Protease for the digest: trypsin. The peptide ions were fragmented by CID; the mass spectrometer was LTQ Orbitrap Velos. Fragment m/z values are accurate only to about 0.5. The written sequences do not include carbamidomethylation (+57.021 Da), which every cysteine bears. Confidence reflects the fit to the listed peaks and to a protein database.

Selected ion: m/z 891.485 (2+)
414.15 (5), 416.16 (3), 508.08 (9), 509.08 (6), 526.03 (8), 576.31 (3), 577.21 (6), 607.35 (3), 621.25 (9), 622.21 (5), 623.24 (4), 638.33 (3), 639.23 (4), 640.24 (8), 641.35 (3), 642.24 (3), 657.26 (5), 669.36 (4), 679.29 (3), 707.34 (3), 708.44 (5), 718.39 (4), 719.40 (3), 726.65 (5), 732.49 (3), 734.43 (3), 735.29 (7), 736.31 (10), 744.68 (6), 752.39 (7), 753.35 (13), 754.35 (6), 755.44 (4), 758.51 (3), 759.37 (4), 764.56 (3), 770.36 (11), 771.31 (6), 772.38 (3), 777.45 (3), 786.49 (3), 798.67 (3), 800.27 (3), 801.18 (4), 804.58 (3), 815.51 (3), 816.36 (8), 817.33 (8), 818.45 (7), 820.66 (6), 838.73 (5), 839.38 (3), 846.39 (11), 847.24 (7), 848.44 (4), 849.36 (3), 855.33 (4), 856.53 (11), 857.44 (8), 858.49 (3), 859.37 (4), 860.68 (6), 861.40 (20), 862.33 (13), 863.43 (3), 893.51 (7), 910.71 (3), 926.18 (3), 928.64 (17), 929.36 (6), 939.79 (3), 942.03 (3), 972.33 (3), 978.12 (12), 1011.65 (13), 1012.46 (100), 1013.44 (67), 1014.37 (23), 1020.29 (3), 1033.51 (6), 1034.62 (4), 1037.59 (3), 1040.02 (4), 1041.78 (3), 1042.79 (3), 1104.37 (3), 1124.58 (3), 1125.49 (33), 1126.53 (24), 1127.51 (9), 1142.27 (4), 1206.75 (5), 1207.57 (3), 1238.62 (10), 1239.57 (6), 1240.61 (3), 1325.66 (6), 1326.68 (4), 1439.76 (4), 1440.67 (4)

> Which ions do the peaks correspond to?
639.23 (b6-H2O) | 640.24 (b6-NH3) | 641.35 (b6-NH3 13C) | 657.26 (b6) | 669.36 (y5) | 752.39 (b7-H2O) | 753.35 (b7-NH3) | 754.35 (b7-NH3 13C) | 770.36 (b7) | 771.31 (b7 13C) | 816.36 (y6) | 839.38 (a8) | 1012.46 (y8) | 1013.44 (y8 13C) | 1125.49 (y9) | 1126.53 (y9 13C) | 1238.62 (y10) | 1239.57 (y10 13C) | 1325.66 (y11) | 1326.68 (y11 13C) | 1439.76 (y12) | 1440.67 (y12 13C)

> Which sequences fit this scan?
ENVNSLLPVFEEFLK(+4)
Estimated probability: 0.99
Other possibilities: n/a

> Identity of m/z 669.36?
m/z 669.36 is assigned as y5, that is, the last 5 residues (EEFLK), charge 1+.